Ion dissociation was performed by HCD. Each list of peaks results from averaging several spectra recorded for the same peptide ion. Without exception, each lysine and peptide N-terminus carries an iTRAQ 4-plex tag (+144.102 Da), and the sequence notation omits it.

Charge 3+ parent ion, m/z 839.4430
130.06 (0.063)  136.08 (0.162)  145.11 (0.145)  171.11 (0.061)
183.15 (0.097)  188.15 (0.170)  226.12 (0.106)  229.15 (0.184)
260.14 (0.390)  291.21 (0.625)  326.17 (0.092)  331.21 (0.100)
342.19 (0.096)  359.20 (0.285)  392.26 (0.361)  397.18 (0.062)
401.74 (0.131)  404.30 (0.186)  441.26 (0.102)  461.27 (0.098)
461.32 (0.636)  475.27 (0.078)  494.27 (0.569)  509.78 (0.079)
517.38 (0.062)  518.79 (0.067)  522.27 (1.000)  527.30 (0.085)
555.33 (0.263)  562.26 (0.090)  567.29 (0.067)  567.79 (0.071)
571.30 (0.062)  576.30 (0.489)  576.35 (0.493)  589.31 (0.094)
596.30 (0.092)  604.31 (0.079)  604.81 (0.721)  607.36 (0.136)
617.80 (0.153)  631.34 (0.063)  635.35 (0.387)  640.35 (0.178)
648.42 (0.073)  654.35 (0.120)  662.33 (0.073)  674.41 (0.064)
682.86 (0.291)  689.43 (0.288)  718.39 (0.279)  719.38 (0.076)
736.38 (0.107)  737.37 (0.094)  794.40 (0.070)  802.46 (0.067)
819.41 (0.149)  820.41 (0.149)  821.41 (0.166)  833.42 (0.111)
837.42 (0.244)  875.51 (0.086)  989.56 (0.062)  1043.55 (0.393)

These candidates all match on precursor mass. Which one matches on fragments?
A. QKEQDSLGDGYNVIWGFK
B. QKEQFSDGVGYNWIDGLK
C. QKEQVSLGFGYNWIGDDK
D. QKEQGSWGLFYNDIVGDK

B
Counting the matched b and y ions gives 4 for A, 17 for B, 5 for C and 4 for D.

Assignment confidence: 0.99
Peaks accounted for: 291.21 -> y1+, 404.30 -> y2+, 461.32 -> y3+, 576.35 -> y4+, 689.43 -> y5+, 875.51 -> y6+, 989.56 -> y7+, 674.41 -> b3+, 802.46 -> b4+, 401.74 -> b4++, 475.27 -> b5++, 518.79 -> b6++, 576.30 -> b7++, 604.81 -> b8++, 654.35 -> b9++, 682.86 -> b10++, 821.41 -> b12++, 509.78 -> b6-H2O++, 567.29 -> b7-H2O++, 567.79 -> b7-NH3++, 596.30 -> b8-NH3++, 171.11 -> int. GL, 136.08 -> immonium Y, 145.11 -> whole tag